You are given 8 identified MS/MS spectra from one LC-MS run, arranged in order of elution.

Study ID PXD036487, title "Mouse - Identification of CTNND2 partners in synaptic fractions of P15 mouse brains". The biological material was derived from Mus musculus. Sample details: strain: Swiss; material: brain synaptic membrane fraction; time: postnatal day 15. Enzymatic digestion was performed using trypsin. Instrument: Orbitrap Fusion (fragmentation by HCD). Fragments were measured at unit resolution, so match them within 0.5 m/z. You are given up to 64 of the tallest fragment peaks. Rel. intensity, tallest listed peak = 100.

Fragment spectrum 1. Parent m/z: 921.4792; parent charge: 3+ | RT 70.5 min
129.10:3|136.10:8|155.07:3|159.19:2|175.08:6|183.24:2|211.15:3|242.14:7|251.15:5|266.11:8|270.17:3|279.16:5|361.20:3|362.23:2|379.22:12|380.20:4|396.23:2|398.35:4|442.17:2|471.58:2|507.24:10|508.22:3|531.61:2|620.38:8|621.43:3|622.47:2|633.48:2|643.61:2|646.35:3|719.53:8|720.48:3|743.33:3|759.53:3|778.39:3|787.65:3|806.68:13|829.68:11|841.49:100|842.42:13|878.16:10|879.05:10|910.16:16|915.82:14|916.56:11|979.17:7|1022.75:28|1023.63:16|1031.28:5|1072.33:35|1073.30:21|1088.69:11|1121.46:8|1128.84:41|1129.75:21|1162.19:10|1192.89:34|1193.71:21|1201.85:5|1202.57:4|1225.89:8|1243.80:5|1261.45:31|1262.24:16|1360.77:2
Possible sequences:
* LQHQLVSTEDALRDALNQAQQVER [90%]
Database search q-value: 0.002
Observed mass: 2761.416 Da
Labelled peaks:
129.10:3 [unassigned]|136.10:8 [unassigned]|155.07:3 [unassigned]|159.19:2 [unassigned]|175.08:6 [y1]|183.24:2 [unassigned]|211.15:3 [unassigned]|242.14:7 [b2]|251.15:5 [unassigned]|266.11:8 [y4++]|270.17:3 [unassigned]|279.16:5 [unassigned]|361.20:3 [b3-H2O]|362.23:2 [unassigned]|379.22:12 [b3]|380.20:4 [b3 iso1]|396.23:2 [unassigned]|398.35:4 [unassigned]|442.17:2 [unassigned]|471.58:2 [unassigned]|507.24:10 [b4]|508.22:3 [b4 iso1]|531.61:2 [unassigned]|620.38:8 [b5]|621.43:3 [b5 iso1]|622.47:2 [unassigned]|633.48:2 [unassigned]|643.61:2 [unassigned]|646.35:3 [unassigned]|719.53:8 [b6]|720.48:3 [b6 iso1]|743.33:3 [unassigned]|759.53:3 [unassigned]|778.39:3 [unassigned]|787.65:3 [unassigned]|806.68:13 [y14++]|829.68:11 [unassigned]|841.49:100 [y22+++ or y7-NH3]|842.42:13 [unassigned]|878.16:10 [unassigned]|879.05:10 [unassigned]|910.16:16 [unassigned]|915.82:14 [prec-H2O+++]|916.56:11 [unassigned]|979.17:7 [y17++]|1022.75:28 [y18++]|1023.63:16 [unassigned]|1031.28:5 [unassigned]|1072.33:35 [y19++]|1073.30:21 [unassigned]|1088.69:11 [unassigned]|1121.46:8 [unassigned]|1128.84:41 [y20++]|1129.75:21 [unassigned]|1162.19:10 [unassigned]|1192.89:34 [y21++]|1193.71:21 [unassigned]|1201.85:5 [unassigned]|1202.57:4 [unassigned]|1225.89:8 [unassigned]|1243.80:5 [unassigned]|1261.45:31 [y22++]|1262.24:16 [unassigned]|1360.77:2 [unassigned]

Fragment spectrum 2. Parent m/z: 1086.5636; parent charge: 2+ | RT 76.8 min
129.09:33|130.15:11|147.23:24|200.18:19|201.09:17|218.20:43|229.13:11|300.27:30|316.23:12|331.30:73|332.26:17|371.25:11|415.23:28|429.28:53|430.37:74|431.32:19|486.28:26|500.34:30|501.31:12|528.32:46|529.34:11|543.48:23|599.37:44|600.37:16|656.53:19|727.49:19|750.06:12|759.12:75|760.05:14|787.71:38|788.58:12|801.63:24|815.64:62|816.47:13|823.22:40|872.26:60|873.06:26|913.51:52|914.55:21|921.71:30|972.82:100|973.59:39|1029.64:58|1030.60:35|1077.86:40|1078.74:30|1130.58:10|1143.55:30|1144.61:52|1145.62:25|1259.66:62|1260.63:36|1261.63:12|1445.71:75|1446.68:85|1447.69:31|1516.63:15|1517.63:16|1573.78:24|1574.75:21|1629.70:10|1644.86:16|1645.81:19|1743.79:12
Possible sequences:
* LDAEVAKWDDSGNDIIVLAK [99%]
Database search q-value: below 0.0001
Protein: Catenin alpha-2 (Ctnna2, Q61301)
Protein positions: 697-716
Observed mass: 2171.113 Da
Labelled peaks:
129.09:33 [y1-H2O]|130.15:11 [unassigned]|147.23:24 [y1]|200.18:19 [y2-H2O]|201.09:17 [unassigned]|218.20:43 [y2]|229.13:11 [b2]|300.27:30 [b3]|316.23:12 [unassigned]|331.30:73 [y3]|332.26:17 [unassigned]|371.25:11 [unassigned]|415.23:28 [unassigned]|429.28:53 [b4]|430.37:74 [y4]|431.32:19 [y4 iso1]|486.28:26 [unassigned]|500.34:30 [a5]|501.31:12 [unassigned]|528.32:46 [b5]|529.34:11 [b5 iso1]|543.48:23 [y5]|599.37:44 [b6]|600.37:16 [b6 iso1]|656.53:19 [y6]|727.49:19 [b7]|750.06:12 [unassigned]|759.12:75 [b14++]|760.05:14 [unassigned]|787.71:38 [y14++]|788.58:12 [unassigned]|801.63:24 [unassigned]|815.64:62 [b15++]|816.47:13 [unassigned]|823.22:40 [y15++]|872.26:60 [b16++ or y16++]|873.06:26 [unassigned]|913.51:52 [b8]|914.55:21 [b8 iso1]|921.71:30 [b17++]|972.82:100 [y18++]|973.59:39 [unassigned]|1029.64:58 [y10]|1030.60:35 [y10 iso1]|1077.86:40 [prec-H2O++]|1078.74:30 [unassigned]|1130.58:10 [unassigned]|1143.55:30 [b10]|1144.61:52 [y11]|1145.62:25 [y11 iso1]|1259.66:62 [y12]|1260.63:36 [y12 iso1]|1261.63:12 [unassigned]|1445.71:75 [y13]|1446.68:85 [unassigned]|1447.69:31 [unassigned]|1516.63:15 [b14]|1517.63:16 [b14 iso1]|1573.78:24 [y14]|1574.75:21 [y14 iso1]|1629.70:10 [b15]|1644.86:16 [y15]|1645.81:19 [y15 iso1]|1743.79:12 [unassigned]

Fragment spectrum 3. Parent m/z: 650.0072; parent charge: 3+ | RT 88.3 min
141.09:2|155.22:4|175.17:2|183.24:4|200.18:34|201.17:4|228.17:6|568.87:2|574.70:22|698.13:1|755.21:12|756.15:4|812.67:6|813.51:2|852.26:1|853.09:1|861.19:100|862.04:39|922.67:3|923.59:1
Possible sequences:
* NIPDNVIFREFIWER [90%]
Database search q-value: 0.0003
Protein: Cadherin-7 (Cdh7, Q8BM92)
Protein positions: 700-714
Observed mass: 1947.000 Da
Labelled peaks:
141.09:2 [unassigned]|155.22:4 [unassigned]|175.17:2 [y1]|183.24:4 [unassigned]|200.18:34 [a2]|201.17:4 [unassigned]|228.17:6 [b2]|568.87:2 [unassigned]|574.70:22 [y13+++]|698.13:1 [unassigned]|755.21:12 [y11++]|756.15:4 [unassigned]|812.67:6 [y12++]|813.51:2 [unassigned]|852.26:1 [unassigned]|853.09:1 [unassigned]|861.19:100 [y13++]|862.04:39 [unassigned]|922.67:3 [unassigned]|923.59:1 [unassigned]

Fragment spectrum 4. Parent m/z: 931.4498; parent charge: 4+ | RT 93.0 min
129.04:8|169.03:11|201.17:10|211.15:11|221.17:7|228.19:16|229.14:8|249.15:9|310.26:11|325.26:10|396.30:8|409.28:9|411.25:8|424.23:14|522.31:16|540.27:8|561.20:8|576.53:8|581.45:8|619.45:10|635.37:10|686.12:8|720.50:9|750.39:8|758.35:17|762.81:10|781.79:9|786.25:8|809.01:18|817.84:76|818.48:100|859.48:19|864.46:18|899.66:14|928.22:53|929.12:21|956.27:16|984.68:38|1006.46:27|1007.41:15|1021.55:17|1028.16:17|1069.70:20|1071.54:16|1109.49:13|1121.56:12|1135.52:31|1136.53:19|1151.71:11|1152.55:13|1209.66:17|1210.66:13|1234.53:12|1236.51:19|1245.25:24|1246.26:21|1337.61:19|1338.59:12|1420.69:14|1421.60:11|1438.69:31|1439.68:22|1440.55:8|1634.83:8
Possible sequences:
* SGLKDPEKGMWGLVNNAGISTFGEVEFTSMETYK [90%]
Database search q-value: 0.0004
Protein: D-beta-hydroxybutyrate dehydrogenase, mitochondrial (Bdh1, Q80XN0)
Protein positions: 129-162
Observed mass: 3721.770 Da
Labelled peaks:
129.04:8 [y1-H2O]|169.03:11 [unassigned]|201.17:10 [unassigned]|211.15:11 [unassigned]|221.17:7 [unassigned]|228.19:16 [unassigned]|229.14:8 [unassigned]|249.15:9 [unassigned]|310.26:11 [y2]|325.26:10 [unassigned]|396.30:8 [unassigned]|409.28:9 [unassigned]|411.25:8 [y3]|424.23:14 [unassigned]|522.31:16 [b10++ or y4-H2O]|540.27:8 [y4]|561.20:8 [unassigned]|576.53:8 [unassigned]|581.45:8 [b6-NH3]|619.45:10 [unassigned]|635.37:10 [unassigned]|686.12:8 [b20+++]|720.50:9 [unassigned]|750.39:8 [b14++]|758.35:17 [y6]|762.81:10 [unassigned]|781.79:9 [unassigned]|786.25:8 [unassigned]|809.01:18 [unassigned]|817.84:76 [unassigned]|818.48:100 [unassigned]|859.48:19 [y7]|864.46:18 [unassigned]|899.66:14 [b17++]|928.22:53 [b18++]|929.12:21 [unassigned]|956.27:16 [unassigned]|984.68:38 [b19++]|1006.46:27 [y8]|1007.41:15 [y8 iso1]|1021.55:17 [unassigned]|1028.16:17 [b20++]|1069.70:20 [b21-H2O++]|1071.54:16 [unassigned]|1109.49:13 [unassigned]|1121.56:12 [unassigned]|1135.52:31 [y9]|1136.53:19 [y9 iso1]|1151.71:11 [unassigned]|1152.55:13 [b22++]|1209.66:17 [unassigned]|1210.66:13 [unassigned]|1234.53:12 [y10]|1236.51:19 [unassigned]|1245.25:24 [b24++]|1246.26:21 [unassigned]|1337.61:19 [unassigned]|1338.59:12 [unassigned]|1420.69:14 [y12]|1421.60:11 [y12 iso1]|1438.69:31 [unassigned]|1439.68:22 [unassigned]|1440.55:8 [unassigned]|1634.83:8 [unassigned]

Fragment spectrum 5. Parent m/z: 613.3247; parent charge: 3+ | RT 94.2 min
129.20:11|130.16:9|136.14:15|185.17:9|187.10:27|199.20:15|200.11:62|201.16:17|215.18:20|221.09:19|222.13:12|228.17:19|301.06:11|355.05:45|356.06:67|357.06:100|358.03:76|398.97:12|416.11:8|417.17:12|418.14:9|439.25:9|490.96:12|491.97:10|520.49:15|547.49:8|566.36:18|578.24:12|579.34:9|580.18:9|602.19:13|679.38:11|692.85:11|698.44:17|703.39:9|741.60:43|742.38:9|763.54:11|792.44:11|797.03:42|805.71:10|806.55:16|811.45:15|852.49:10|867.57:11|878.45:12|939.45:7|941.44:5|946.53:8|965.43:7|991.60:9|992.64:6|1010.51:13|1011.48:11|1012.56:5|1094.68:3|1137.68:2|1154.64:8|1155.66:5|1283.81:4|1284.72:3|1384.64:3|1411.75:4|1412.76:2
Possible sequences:
* NIEPTEYIDDLFKLK [99%]
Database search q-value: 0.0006
Protein: Rap guanine nucleotide exchange factor 2 (Rapgef2, Q8CHG7)
Protein positions: 735-749
Observed mass: 1836.952 Da
Labelled peaks:
129.20:11 [y1-H2O]|130.16:9 [unassigned]|136.14:15 [imm. Y]|185.17:9 [unassigned]|187.10:27 [unassigned]|199.20:15 [unassigned]|200.11:62 [a2]|201.16:17 [unassigned]|215.18:20 [unassigned]|221.09:19 [unassigned]|222.13:12 [unassigned]|228.17:19 [b2]|301.06:11 [unassigned]|355.05:45 [unassigned]|356.06:67 [unassigned]|357.06:100 [b3]|358.03:76 [unassigned]|398.97:12 [unassigned]|416.11:8 [unassigned]|417.17:12 [unassigned]|418.14:9 [unassigned]|439.25:9 [unassigned]|490.96:12 [unassigned]|491.97:10 [unassigned]|520.49:15 [unassigned]|547.49:8 [unassigned]|566.36:18 [unassigned]|578.24:12 [y9++]|579.34:9 [unassigned]|580.18:9 [unassigned]|602.19:13 [unassigned]|679.38:11 [unassigned]|692.85:11 [y11++]|698.44:17 [unassigned]|703.39:9 [unassigned]|741.60:43 [y12++]|742.38:9 [unassigned]|763.54:11 [y6]|792.44:11 [unassigned]|797.03:42 [y13-H2O++]|805.71:10 [y13++]|806.55:16 [unassigned]|811.45:15 [unassigned]|852.49:10 [unassigned]|867.57:11 [unassigned]|878.45:12 [y7]|939.45:7 [unassigned]|941.44:5 [unassigned]|946.53:8 [unassigned]|965.43:7 [unassigned]|991.60:9 [y8]|992.64:6 [y8 iso1]|1010.51:13 [unassigned]|1011.48:11 [unassigned]|1012.56:5 [unassigned]|1094.68:3 [unassigned]|1137.68:2 [y9-NH3]|1154.64:8 [y9]|1155.66:5 [y9 iso1]|1283.81:4 [y10]|1284.72:3 [y10 iso1]|1384.64:3 [y11]|1411.75:4 [unassigned]|1412.76:2 [unassigned]

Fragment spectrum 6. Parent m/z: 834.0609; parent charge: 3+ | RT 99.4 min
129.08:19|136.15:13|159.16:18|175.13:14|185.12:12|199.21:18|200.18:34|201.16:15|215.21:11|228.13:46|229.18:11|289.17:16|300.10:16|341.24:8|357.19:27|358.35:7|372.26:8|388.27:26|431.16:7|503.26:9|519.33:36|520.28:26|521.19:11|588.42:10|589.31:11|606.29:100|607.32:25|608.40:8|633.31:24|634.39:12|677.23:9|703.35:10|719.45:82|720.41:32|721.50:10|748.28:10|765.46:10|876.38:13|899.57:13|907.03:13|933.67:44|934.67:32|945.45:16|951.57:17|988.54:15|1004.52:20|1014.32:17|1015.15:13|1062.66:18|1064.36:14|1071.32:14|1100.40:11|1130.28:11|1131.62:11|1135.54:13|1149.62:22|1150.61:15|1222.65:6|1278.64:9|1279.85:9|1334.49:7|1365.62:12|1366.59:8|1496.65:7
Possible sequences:
* NLEYLDQQMSESETLISMVNR [99%]
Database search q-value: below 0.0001
Protein: Pleckstrin homology domain-containing family A member 6 (Plekha6, Q7TQG1)
Protein positions: 548-568
Observed mass: 2499.161 Da
Labelled peaks:
129.08:19 [unassigned]|136.15:13 [imm. Y]|159.16:18 [unassigned]|175.13:14 [y1]|185.12:12 [unassigned]|199.21:18 [unassigned]|200.18:34 [a2]|201.16:15 [unassigned]|215.21:11 [unassigned]|228.13:46 [b2]|229.18:11 [unassigned]|289.17:16 [y2]|300.10:16 [unassigned]|341.24:8 [unassigned]|357.19:27 [b3]|358.35:7 [b3 iso1]|372.26:8 [unassigned]|388.27:26 [y3]|431.16:7 [unassigned]|503.26:9 [b4-NH3]|519.33:36 [y4]|520.28:26 [unassigned]|521.19:11 [unassigned]|588.42:10 [y5-H2O]|589.31:11 [y5-NH3]|606.29:100 [y5]|607.32:25 [y5 iso1]|608.40:8 [unassigned]|633.31:24 [b5]|634.39:12 [b5 iso1]|677.23:9 [unassigned]|703.35:10 [unassigned]|719.45:82 [y6]|720.41:32 [y6 iso1]|721.50:10 [unassigned]|748.28:10 [unassigned]|765.46:10 [unassigned]|876.38:13 [b7]|899.57:13 [unassigned]|907.03:13 [unassigned]|933.67:44 [y8]|934.67:32 [unassigned]|945.45:16 [unassigned]|951.57:17 [unassigned]|988.54:15 [unassigned]|1004.52:20 [b8]|1014.32:17 [unassigned]|1015.15:13 [unassigned]|1062.66:18 [y9]|1064.36:14 [unassigned]|1071.32:14 [unassigned]|1100.40:11 [unassigned]|1130.28:11 [unassigned]|1131.62:11 [y10-H2O]|1135.54:13 [b9]|1149.62:22 [y10]|1150.61:15 [y10 iso1]|1222.65:6 [b10]|1278.64:9 [y11]|1279.85:9 [unassigned]|1334.49:7 [b11-NH3]|1365.62:12 [y12]|1366.59:8 [y12 iso1]|1496.65:7 [y13]

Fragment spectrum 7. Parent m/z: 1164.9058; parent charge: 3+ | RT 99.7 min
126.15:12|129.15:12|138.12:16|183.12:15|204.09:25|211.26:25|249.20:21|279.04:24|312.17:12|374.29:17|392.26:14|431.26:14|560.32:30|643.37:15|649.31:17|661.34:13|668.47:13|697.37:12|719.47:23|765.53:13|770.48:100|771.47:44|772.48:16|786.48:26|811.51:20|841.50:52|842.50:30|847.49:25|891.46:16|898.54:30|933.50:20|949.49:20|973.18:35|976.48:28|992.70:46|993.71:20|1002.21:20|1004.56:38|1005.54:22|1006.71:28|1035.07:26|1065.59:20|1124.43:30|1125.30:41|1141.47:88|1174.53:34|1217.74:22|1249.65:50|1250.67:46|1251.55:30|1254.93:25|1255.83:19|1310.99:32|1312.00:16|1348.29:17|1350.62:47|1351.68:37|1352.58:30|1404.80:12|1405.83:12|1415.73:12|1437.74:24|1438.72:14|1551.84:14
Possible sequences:
* MFILDKVEGDTCSLNEFSITGSTYAPIGEVQK [90%]
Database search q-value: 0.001
Protein: Sarcoplasmic/endoplasmic reticulum calcium ATPase 2 (Atp2a2, O55143)
Protein positions: 366-397
Observed mass: 3491.696 Da
Labelled peaks:
126.15:12 [unassigned]|129.15:12 [y1-H2O]|138.12:16 [y2++]|183.12:15 [unassigned]|204.09:25 [unassigned]|211.26:25 [unassigned]|249.20:21 [unassigned]|279.04:24 [b2]|312.17:12 [unassigned]|374.29:17 [y3]|392.26:14 [b3]|431.26:14 [unassigned]|560.32:30 [y5]|643.37:15 [unassigned]|649.31:17 [unassigned]|661.34:13 [unassigned]|668.47:13 [unassigned]|697.37:12 [unassigned]|719.47:23 [unassigned]|765.53:13 [unassigned]|770.48:100 [y7]|771.47:44 [y7 iso1]|772.48:16 [unassigned]|786.48:26 [unassigned]|811.51:20 [unassigned]|841.50:52 [y8]|842.50:30 [y8 iso1]|847.49:25 [b7]|891.46:16 [unassigned]|898.54:30 [b16++]|933.50:20 [unassigned]|949.49:20 [unassigned]|973.18:35 [unassigned]|976.48:28 [b8]|992.70:46 [unassigned]|993.71:20 [unassigned]|1002.21:20 [unassigned]|1004.56:38 [y9]|1005.54:22 [y9 iso1]|1006.71:28 [b18-H2O++]|1035.07:26 [unassigned]|1065.59:20 [unassigned]|1124.43:30 [unassigned]|1125.30:41 [unassigned]|1141.47:88 [unassigned]|1174.53:34 [unassigned]|1217.74:22 [unassigned]|1249.65:50 [y12 or b11]|1250.67:46 [unassigned]|1251.55:30 [unassigned]|1254.93:25 [unassigned]|1255.83:19 [unassigned]|1310.99:32 [unassigned]|1312.00:16 [unassigned]|1348.29:17 [unassigned]|1350.62:47 [y13]|1351.68:37 [y13 iso1]|1352.58:30 [unassigned]|1404.80:12 [unassigned]|1405.83:12 [unassigned]|1415.73:12 [unassigned]|1437.74:24 [unassigned]|1438.72:14 [unassigned]|1551.84:14 [unassigned]

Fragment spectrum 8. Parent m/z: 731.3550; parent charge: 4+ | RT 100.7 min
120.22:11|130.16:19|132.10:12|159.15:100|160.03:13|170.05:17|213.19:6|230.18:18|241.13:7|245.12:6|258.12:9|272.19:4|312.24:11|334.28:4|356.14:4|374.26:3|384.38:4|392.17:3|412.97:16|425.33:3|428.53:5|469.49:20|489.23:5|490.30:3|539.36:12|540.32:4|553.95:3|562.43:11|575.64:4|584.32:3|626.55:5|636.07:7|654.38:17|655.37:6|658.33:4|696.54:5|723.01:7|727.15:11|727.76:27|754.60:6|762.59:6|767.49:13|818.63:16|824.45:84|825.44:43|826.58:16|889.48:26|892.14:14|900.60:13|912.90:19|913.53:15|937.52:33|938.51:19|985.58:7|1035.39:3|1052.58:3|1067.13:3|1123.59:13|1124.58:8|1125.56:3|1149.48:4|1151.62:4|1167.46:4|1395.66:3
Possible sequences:
* WADYRVGFGNLEDEFWLGLDNIHR [99%]
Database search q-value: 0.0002
Protein: Tenascin-R (Tnr, Q8BYI9)
Protein positions: 1194-1217
Observed mass: 2921.391 Da
Labelled peaks:
120.22:11 [imm. F]|130.16:19 [unassigned]|132.10:12 [unassigned]|159.15:100 [imm. W]|160.03:13 [unassigned]|170.05:17 [unassigned]|213.19:6 [y3++]|230.18:18 [a2]|241.13:7 [unassigned]|245.12:6 [unassigned]|258.12:9 [b2]|272.19:4 [unassigned]|312.24:11 [y2]|334.28:4 [unassigned]|356.14:4 [unassigned]|374.26:3 [unassigned]|384.38:4 [y6++]|392.17:3 [unassigned]|412.97:16 [y7++]|425.33:3 [y3]|428.53:5 [unassigned]|469.49:20 [y8++]|489.23:5 [unassigned]|490.30:3 [unassigned]|539.36:12 [y4]|540.32:4 [y4 iso1]|553.95:3 [unassigned]|562.43:11 [y9++]|575.64:4 [unassigned]|584.32:3 [unassigned]|626.55:5 [unassigned]|636.07:7 [y10++]|654.38:17 [y5]|655.37:6 [y5 iso1]|658.33:4 [unassigned]|696.54:5 [unassigned]|723.01:7 [unassigned]|727.15:11 [prec-H2O++++]|727.76:27 [unassigned]|754.60:6 [unassigned]|762.59:6 [b13++]|767.49:13 [y6]|818.63:16 [unassigned]|824.45:84 [y7]|825.44:43 [y7 iso1]|826.58:16 [unassigned]|889.48:26 [y22+++]|892.14:14 [unassigned]|900.60:13 [b15++]|912.90:19 [y23+++]|913.53:15 [unassigned]|937.52:33 [y8]|938.51:19 [y8 iso1]|985.58:7 [unassigned]|1035.39:3 [unassigned]|1052.58:3 [b9]|1067.13:3 [unassigned]|1123.59:13 [y9]|1124.58:8 [y9 iso1]|1125.56:3 [unassigned]|1149.48:4 [b10-NH3]|1151.62:4 [unassigned]|1167.46:4 [unassigned]|1395.66:3 [unassigned]